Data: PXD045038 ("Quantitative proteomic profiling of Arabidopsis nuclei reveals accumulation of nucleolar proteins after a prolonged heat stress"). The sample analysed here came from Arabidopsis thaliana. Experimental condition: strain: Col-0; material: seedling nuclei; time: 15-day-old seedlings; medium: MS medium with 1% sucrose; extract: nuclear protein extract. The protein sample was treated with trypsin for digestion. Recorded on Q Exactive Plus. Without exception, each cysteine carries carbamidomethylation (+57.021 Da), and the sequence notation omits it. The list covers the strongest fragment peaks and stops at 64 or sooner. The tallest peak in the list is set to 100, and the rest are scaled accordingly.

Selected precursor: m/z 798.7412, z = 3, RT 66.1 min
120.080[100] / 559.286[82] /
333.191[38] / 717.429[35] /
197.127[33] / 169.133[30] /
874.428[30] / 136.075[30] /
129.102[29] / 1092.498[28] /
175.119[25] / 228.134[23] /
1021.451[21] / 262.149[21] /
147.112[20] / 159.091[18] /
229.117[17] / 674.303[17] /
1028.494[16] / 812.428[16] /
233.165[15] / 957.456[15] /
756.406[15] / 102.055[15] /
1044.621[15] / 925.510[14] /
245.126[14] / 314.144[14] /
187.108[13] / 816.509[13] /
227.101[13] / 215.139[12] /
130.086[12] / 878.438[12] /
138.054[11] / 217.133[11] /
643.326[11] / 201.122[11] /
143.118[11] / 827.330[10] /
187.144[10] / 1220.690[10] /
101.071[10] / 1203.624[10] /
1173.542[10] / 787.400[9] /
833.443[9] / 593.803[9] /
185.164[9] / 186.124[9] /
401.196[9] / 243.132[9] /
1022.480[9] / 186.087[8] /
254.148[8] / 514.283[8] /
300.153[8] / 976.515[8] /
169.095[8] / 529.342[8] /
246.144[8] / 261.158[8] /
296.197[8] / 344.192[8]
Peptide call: VPFLDKEFLNVAM(ox)SIDPEWK (favoured, 70%); or VPFLDKEFINVAM(ox)SIDPEWK (outside chance, 25%)
Observed mass: 2393.202 Da
Peak assignments for the first candidate:
ion	m/z
y1	147.112
y2	333.191
y4	559.286
y5	674.303
y6	787.400
y7	874.428
y8	1021.451
y9	1092.498
b2	197.127
b3	344.192
b8	976.515
b10	1203.624
y1-H2O	129.102
y1-NH3	130.086
y8-CH4SO	957.456
y9-CH4SO	1028.494
y10-H2O	1173.542
b7-NH3	812.428
b10-NH3^2+	593.803
a2	169.133
int. SI	201.122
int. PF-CO	217.133
int. PE	227.101
int. LN	228.134
int. LD	229.117
int. FL-CO	233.165
int. PF	245.126
int. FL	261.158
E immonium	102.055
F immonium	120.080
W immonium	159.091